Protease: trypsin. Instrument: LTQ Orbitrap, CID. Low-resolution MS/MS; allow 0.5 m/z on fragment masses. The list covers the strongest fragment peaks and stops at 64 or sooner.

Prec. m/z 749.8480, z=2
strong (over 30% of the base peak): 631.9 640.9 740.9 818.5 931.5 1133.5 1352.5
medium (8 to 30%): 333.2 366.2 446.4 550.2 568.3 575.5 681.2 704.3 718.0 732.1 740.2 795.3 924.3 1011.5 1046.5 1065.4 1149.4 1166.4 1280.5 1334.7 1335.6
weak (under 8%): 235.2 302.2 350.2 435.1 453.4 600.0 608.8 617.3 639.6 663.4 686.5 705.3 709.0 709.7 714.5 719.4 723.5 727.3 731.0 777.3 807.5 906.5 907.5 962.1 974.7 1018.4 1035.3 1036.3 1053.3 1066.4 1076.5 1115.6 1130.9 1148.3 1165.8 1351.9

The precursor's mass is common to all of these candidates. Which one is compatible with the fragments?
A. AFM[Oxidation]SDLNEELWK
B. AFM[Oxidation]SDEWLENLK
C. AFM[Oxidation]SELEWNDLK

A
Totals of matched b and y ions: 20 for A, 10 for B and 8 for C.

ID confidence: near certain
Peak identities: 333.2 y2; 366.2 b3; 435.1 b4-H2O; 446.4 y3; 550.2 b5-H2O; 568.3 b5; 631.9 y10-H2O^2+; 640.9 y10^2+; 663.4 b6-H2O; 681.2 b6; 686.5 y5-H2O; 704.3 y5; 705.3 y5 M+1; 714.5 y11^2+; 740.9 precursor-H2O^2+; 777.3 b7-H2O; 795.3 b7; 818.5 y6; 924.3 b8; 931.5 y7; 1035.3 b9-H2O; 1036.3 b9-NH3; 1046.5 y8; 1053.3 b9; 1115.6 y9-H2O; 1133.5 y9; 1149.4 b10-NH3; 1166.4 b10; 1280.5 y10; 1352.5 b11